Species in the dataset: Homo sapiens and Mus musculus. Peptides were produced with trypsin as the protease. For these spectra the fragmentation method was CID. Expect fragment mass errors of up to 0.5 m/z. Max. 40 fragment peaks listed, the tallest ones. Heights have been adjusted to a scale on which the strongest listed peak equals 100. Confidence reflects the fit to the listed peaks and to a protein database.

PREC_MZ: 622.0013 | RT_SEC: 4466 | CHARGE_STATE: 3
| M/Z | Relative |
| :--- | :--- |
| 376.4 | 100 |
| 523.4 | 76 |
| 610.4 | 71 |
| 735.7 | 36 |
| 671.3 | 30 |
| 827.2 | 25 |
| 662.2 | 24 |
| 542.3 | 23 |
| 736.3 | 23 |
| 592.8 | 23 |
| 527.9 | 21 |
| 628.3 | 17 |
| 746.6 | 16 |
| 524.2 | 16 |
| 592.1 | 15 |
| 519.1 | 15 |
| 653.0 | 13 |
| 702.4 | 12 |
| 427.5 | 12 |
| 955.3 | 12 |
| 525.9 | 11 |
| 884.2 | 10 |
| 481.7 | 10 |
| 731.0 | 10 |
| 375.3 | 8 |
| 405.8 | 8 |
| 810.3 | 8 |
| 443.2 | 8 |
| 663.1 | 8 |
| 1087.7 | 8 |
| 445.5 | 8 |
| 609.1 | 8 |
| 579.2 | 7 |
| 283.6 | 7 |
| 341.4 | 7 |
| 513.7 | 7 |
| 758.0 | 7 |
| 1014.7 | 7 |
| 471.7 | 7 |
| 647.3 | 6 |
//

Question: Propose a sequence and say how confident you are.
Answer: DPTEVTAIGAVEASFK(tmt) [0.99]

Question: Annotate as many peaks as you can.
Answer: 376.4 is y1 | 523.4 is y2 | 610.4 is y3 | 341.4 is y4^2 | 810.3 is y5 | 662.2 is y11^2 | 443.2 is b4 | 542.3 is b5 | 955.3 is b10 | 527.9 is b11^2 | 592.8 is b12^2 | 628.3 is b13^2 | 671.3 is b14^2 | 653.0 is y11-H2O^2 | 702.4 is y12-H2O^2 | 735.7 is b15-H2O^2

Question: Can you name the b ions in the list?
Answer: b4, b5, b10, b11, b12, b13 and b14.

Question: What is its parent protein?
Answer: Pyruvate kinase PKLR (Pklr, P53657, Mus musculus), residues 450 to 465.

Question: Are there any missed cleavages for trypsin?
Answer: No missed sites.